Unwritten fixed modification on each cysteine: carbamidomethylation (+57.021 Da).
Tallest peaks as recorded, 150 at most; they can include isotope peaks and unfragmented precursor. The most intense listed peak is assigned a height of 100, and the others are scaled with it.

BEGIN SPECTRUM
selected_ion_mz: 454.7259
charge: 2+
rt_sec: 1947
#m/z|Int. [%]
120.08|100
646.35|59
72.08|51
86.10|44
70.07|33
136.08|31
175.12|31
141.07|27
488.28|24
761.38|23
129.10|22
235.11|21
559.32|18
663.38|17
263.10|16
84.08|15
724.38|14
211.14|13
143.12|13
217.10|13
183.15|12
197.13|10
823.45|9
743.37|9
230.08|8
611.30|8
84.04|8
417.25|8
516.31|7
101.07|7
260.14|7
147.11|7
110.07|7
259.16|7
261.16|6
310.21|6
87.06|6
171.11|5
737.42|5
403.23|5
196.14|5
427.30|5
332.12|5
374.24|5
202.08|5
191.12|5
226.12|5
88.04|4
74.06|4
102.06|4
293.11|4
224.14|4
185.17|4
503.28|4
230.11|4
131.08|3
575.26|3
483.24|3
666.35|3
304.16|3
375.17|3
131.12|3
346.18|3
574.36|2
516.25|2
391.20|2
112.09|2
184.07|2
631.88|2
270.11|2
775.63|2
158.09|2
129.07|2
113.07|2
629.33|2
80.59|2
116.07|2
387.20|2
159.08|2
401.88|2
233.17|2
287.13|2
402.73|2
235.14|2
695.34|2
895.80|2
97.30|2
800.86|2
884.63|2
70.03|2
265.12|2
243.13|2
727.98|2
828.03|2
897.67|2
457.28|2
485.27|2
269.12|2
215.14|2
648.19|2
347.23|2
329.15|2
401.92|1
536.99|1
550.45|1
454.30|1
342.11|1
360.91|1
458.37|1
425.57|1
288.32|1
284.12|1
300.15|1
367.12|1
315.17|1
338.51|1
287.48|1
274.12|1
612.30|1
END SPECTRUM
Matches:
#1 FDSAALER - 99%
Modified residues: none
Theoretical neutral mass: 907.4399 Da
Intensity explained: 46%
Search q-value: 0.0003
Protein match: Putative ATPase (A0A3Q0KS56)
Protein positions: 46-53
Organism: Schistosoma mansoni
Observed mass: 907.437 Da
What each peak is:
imm(E-H2O)	84.04
imm(L/I)	86.10
imm(D)	88.04
imm(E)	102.06
imm(R-NH3)	112.09
imm(F)	120.08
internal SA-CO	131.08
internal SA-H2O	141.07
y1-NH3	158.09
internal SA	159.08
y1	175.12
internal LE-CO	215.14
internal SAA	230.11
a2	235.11
internal LE	243.13
b2	263.10
y2-NH3	287.13
y2	304.16
y6-NH3 2+	315.17
b3-H2O	332.12
y3	417.25
y4	488.28
y5	559.32
y6-NH3	629.33
y6	646.35
y7-H2O	743.37
y7	761.38

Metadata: Sample origin: Schistosoma mansoni. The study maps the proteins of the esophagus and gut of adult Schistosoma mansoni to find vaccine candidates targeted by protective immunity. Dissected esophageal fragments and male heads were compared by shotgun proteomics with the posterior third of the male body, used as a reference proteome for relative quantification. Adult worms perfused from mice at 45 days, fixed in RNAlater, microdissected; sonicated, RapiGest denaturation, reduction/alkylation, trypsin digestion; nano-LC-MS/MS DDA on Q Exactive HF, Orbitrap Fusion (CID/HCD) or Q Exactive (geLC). Sample details: material: esophageal fragment; time: adult, 45 days after mouse infection. The protease here was trypsin.